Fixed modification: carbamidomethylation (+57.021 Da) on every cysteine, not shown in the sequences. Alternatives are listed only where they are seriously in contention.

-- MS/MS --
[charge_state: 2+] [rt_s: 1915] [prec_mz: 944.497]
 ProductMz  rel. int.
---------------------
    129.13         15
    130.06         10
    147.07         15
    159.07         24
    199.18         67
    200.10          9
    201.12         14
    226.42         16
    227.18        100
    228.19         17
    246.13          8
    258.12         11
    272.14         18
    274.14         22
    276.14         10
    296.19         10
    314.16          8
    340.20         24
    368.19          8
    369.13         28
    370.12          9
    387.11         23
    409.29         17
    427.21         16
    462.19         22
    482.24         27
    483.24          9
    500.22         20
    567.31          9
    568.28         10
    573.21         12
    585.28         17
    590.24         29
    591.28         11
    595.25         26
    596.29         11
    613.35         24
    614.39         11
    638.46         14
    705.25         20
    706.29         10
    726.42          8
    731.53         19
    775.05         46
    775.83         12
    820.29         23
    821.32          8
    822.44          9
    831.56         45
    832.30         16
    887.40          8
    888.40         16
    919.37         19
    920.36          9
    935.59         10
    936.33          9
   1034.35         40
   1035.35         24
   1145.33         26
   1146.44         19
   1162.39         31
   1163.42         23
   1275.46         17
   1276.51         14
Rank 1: LLLSWLQDVDDKWEK - 99%
Modified residues: none
Elemental formula: C88H134N20O26
Calculated mass: 1886.9778 Da
Matched intensity: 65%
Bond coverage: 13 of 14
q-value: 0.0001
Neutral mass: 1886.979 Da
Order not fixed by the main ion series: none
Fragment assignments: 147.07: y1, 276.14: y2, 462.19: y3, 590.24: y4, 705.25: y5, 820.29: y6, 919.37: y7, 1034.35: y8, 1162.39: y9, 1275.46: y10, 638.46: y10²⁺, 731.53: y11²⁺, 775.05: y12²⁺, 831.56: y13²⁺, 227.18: b2, 340.20: b3, 427.21: b4, 613.35: b5, 726.42: b6, 409.29: b4-H2O, 595.25: b5-H2O, 199.18: a2, 585.28: a5, 935.59: prec-H2O²⁺, 159.07: immonium W, 591.28: y4 isotope, 596.29: b5-H2O isotope, 614.39: b5 isotope, 706.29: y5 isotope, 821.32: y6 isotope, 920.36: y7 isotope, 1035.35: y8 isotope, 1163.42: y9 isotope, 1276.51: y10 isotope

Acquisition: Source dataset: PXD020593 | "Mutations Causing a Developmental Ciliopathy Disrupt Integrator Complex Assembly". Organisms in this study: Drosophila melanogaster and Homo sapiens. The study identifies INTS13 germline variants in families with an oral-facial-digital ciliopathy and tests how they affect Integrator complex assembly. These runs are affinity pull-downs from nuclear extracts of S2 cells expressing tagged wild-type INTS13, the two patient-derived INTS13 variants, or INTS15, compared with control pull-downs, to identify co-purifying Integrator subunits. The sample: strain: S2. The protease here was trypsin. Run on Orbitrap Fusion. Fragment tolerance: 0.5 m/z.